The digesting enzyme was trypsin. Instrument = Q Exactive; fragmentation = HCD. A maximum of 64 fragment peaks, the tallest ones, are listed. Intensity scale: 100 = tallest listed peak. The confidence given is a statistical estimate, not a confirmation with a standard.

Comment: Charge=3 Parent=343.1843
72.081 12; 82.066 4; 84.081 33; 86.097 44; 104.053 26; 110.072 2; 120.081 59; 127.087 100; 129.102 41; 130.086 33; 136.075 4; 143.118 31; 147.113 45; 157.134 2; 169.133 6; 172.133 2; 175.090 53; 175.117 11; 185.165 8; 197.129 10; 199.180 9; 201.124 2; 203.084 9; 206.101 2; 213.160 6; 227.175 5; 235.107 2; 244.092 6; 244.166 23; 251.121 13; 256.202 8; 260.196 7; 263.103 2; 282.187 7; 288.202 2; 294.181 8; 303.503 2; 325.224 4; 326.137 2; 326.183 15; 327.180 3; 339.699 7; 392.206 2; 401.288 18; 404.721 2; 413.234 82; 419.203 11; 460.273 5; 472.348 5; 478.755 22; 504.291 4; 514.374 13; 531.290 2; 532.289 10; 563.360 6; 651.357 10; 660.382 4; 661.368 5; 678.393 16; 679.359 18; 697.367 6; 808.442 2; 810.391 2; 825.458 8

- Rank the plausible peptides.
    AMFDRLFK (confident, 99%)

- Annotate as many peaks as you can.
  413.234 → y6 2+
120.081 → immonium F
175.090 → a2
147.113 → y1
86.097 → immonium L/I
129.102 → y1-H2O
130.086 → y1-NH3
84.081 → immonium K-NH3
104.053 → immonium M
478.755 → y7 2+
678.393 → y5
419.203 → internal FDR
532.289 → internal FDRL
203.084 → b2
294.181 → y2
825.458 → y6
339.699 → y5 2+
282.187 → y4 2+
563.360 → y4
661.368 → y5-NH3
660.382 → y5-H2O
235.107 → internal FD-CO
263.103 → internal FD
404.721 → y6-NH3 2+
808.442 → y6-NH3